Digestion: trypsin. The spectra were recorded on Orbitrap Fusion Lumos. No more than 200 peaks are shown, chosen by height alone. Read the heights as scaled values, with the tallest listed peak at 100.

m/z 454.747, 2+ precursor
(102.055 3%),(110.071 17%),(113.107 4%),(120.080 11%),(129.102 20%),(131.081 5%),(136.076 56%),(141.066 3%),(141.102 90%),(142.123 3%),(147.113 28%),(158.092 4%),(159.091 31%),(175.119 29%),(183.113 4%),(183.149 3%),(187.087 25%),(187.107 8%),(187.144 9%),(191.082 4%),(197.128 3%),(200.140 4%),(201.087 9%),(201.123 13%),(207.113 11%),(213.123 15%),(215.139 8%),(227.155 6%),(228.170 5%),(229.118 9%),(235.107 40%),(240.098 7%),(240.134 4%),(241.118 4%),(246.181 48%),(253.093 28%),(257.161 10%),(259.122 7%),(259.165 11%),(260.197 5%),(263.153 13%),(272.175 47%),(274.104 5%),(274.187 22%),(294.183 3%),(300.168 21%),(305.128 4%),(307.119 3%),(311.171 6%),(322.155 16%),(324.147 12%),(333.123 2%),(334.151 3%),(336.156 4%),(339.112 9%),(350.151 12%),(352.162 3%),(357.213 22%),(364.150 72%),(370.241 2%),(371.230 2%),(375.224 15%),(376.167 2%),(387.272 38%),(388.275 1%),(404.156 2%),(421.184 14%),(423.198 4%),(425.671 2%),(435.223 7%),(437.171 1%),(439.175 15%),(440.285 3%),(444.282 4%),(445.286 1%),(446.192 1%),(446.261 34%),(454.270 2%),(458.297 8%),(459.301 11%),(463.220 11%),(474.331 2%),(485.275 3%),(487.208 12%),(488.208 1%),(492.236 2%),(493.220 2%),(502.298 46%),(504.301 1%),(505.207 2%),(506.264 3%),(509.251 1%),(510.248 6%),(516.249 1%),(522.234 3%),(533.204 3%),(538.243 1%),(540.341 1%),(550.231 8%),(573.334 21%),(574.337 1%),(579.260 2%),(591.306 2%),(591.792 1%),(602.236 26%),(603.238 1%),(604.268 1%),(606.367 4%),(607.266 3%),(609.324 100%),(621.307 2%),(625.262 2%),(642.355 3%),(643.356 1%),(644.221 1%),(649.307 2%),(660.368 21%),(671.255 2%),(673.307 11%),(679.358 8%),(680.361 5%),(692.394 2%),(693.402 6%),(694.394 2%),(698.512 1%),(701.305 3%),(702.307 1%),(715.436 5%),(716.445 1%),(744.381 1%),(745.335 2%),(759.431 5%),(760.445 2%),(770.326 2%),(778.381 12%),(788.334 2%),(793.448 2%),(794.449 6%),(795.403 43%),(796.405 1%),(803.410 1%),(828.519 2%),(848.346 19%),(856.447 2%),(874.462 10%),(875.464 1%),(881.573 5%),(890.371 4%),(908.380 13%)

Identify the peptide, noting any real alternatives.
LWYAEVK
Posterior probability: 0.99
Alternatives: none close

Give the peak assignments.
102.055 (imm(E)); 129.102 (y1-H2O); 136.076 (imm(Y)); 147.113 (y1); 159.091 (imm(W)); 228.170 (y2-H2O); 246.181 (y2); 272.175 (a2); 300.168 (b2); 357.213 (y3-H2O); 364.150 (internal-YAE); 375.224 (y3); 421.184 (internal-WYA); 446.261 (y4); 463.220 (internal-YAEV); 550.231 (internal-WYAE); 609.324 (y5); 778.381 (y6-NH3); 795.403 (y6); 796.405 (y6 isotope)
Probable co-eluting peptide: YWHDVSADIVR, 3+, precursor 454.23. Ions: 175.119 (y1); 274.187 (y2); 350.151 (b2); 387.272 (y3); 487.208 (b3); 502.298 (y4); 573.334 (y5); 602.236 (b4); 660.368 (y6); 701.305 (b5); 759.431 (y7); 788.334 (b6); 874.462 (y8)